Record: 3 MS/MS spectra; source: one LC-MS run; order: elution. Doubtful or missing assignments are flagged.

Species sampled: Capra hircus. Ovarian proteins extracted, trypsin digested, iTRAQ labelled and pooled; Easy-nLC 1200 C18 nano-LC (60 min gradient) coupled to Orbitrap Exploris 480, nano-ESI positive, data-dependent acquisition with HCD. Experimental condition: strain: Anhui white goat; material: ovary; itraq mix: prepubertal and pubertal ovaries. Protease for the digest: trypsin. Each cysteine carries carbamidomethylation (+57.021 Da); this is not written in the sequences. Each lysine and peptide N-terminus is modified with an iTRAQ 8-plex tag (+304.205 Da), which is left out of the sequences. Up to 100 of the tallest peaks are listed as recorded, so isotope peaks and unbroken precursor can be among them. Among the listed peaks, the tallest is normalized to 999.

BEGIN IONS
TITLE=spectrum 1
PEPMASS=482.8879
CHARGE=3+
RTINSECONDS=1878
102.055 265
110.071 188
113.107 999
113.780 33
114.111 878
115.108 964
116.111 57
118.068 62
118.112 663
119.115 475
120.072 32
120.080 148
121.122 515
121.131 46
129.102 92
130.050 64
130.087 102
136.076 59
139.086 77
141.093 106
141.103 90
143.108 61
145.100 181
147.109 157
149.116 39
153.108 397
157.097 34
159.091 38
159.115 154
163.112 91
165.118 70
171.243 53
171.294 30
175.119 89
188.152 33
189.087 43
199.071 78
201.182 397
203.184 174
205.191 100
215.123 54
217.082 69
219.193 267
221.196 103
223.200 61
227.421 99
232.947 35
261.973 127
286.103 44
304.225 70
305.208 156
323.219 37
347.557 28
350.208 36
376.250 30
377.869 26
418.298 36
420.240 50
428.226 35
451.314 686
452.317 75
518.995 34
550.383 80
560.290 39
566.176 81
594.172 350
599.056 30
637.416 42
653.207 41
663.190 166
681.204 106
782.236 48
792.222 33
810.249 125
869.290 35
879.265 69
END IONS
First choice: no confident match

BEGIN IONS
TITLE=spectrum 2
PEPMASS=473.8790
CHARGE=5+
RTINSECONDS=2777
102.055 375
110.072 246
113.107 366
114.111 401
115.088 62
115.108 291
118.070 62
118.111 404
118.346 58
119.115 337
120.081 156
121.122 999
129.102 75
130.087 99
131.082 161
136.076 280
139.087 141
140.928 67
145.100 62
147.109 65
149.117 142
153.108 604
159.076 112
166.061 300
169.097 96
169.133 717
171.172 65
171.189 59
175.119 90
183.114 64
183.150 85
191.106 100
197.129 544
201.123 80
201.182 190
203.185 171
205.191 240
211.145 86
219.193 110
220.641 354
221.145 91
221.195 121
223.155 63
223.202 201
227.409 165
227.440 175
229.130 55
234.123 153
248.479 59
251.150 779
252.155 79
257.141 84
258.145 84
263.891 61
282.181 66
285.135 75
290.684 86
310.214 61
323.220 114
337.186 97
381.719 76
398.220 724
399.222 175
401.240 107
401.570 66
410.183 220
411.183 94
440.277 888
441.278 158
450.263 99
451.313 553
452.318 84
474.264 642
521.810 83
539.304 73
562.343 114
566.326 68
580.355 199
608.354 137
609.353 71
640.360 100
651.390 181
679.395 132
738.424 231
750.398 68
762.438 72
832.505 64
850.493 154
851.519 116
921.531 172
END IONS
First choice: unassigned

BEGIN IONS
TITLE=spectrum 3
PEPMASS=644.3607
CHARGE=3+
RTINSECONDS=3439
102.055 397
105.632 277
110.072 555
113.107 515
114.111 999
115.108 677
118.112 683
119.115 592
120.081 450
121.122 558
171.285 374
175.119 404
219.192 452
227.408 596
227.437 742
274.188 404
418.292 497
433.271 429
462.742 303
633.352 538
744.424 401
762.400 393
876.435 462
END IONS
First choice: QAEENVVIDILEVR (0.95)
Mass error: -3.9 ppm
Share of listed intensity explained: 64%
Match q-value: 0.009
Assignments: 114.111 [tag reporter], 118.112 [tag reporter], 115.108 [tag reporter], 119.115 [tag reporter], 121.122 [tag reporter], 633.352 [b3], 113.107 [tag reporter], 876.435 [b5], 433.271 [b1], 274.188 [y2], 175.119 [y1], 744.424 [y6], 102.055 [imm E], 762.400 [b4]